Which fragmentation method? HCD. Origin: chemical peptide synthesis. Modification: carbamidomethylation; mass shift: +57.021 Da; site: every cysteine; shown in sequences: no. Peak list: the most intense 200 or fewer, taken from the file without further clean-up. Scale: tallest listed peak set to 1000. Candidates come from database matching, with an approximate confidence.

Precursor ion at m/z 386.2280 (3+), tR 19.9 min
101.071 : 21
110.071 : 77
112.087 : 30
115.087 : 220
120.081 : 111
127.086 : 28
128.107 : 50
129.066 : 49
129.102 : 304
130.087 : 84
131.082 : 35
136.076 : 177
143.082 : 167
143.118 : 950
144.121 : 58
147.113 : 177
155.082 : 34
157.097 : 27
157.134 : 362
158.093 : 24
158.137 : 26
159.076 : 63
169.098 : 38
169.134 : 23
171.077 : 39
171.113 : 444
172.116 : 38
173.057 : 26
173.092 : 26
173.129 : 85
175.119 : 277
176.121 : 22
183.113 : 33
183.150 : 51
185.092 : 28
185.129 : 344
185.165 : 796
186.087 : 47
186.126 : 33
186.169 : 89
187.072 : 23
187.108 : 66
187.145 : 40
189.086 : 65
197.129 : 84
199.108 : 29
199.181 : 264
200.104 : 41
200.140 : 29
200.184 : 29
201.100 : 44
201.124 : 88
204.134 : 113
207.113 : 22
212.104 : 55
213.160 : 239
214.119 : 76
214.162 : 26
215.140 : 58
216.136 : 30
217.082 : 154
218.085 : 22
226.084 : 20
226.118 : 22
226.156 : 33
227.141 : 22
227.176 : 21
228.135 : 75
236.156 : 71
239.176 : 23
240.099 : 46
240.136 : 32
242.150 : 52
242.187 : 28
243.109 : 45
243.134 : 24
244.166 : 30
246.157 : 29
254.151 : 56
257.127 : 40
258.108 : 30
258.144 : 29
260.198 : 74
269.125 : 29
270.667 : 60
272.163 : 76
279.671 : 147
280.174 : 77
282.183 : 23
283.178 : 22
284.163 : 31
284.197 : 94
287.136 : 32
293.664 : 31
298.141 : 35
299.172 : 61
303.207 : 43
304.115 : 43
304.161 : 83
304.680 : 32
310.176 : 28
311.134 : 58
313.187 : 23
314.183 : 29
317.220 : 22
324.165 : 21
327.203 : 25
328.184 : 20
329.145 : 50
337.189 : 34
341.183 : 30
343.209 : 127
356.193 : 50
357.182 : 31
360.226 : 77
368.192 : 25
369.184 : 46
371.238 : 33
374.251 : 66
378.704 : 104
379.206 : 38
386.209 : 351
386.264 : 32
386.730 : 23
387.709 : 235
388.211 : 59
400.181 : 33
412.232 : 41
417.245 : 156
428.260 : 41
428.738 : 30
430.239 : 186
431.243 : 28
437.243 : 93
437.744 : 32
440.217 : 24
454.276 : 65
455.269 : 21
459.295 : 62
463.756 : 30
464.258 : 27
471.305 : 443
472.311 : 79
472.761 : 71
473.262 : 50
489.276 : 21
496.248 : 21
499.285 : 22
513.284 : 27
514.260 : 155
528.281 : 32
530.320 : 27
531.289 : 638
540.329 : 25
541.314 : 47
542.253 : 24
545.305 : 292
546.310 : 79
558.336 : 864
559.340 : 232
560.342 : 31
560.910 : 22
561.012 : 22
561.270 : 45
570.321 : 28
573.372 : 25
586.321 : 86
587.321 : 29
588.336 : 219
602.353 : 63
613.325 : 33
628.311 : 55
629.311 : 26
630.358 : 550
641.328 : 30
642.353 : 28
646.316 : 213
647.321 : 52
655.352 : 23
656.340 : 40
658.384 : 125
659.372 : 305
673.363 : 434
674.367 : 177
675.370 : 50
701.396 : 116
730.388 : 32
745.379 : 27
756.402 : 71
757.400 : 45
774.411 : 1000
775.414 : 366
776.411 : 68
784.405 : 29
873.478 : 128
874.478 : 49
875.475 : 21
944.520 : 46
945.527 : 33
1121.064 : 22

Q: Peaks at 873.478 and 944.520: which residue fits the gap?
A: The residue matching the gap of 71.042 is alanine (A), residue mass 71.037.

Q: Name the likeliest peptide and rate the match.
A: {"VLAVTDSPARK": 0.99}

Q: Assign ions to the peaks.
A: 112.09 immonium R-NH3 | 129.10 y1-H2O | 130.09 y1-NH3 | 147.11 y1 | 185.17 a2 | 186.17 a2 M+1 | 213.16 b2 | 214.16 b2 M+1 | 236.16 y4 2+ | 254.15 AVT-H2O internal | 270.67 y5-H2O 2+ | 272.16 AVT internal | 279.67 y5 2+ | 280.17 y5 2+ M+1 | 284.20 b3 | 304.12 TDS internal | 328.18 y6-H2O 2+ | 337.19 y6 2+ | 374.25 y3 | 378.70 y7-H2O 2+ | 379.21 y7-H2O 2+ M+1 | 412.23 SPAR internal | 437.24 y8 2+ | 437.74 y8 2+ M+1 | 454.28 y4-NH3 | 463.76 y9-H2O 2+ | 464.26 y9-H2O 2+ M+1 | 471.31 y4 | 472.31 y4 M+1 | 472.76 y9 2+ | 473.26 y9 2+ M+1 | 540.33 y5-H2O | 541.31 y5-NH3 | 558.34 y5 | 559.34 y5 M+1 | 560.34 y5 M+2 | 655.35 y6-H2O | 656.34 y6-NH3 | 673.36 y6 | 674.37 y6 M+1 | 675.37 y6 M+2 | 756.40 y7-H2O | 757.40 y7-H2O M+1 | 774.41 y7 | 775.41 y7 M+1 | 776.41 y7 M+2 | 873.48 y8 | 874.48 y8 M+1 | 875.48 y8 M+2 | 944.52 y9 | 945.53 y9 M+1